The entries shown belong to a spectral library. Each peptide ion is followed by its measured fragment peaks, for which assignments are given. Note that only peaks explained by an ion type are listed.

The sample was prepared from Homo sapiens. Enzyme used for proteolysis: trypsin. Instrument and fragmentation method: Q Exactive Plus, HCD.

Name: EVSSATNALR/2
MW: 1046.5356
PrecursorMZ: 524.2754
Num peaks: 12
175.119 16 y1
201.123 100 a2
211.108 9 b2-H2O
229.119 10 b2
288.203 59 y2
298.141 7 b3-H2O
359.240 4 y3
473.285 11 y4
574.331 26 y5
645.368 26 y6
732.399 20 y7
819.434 64 y8
Confidence: high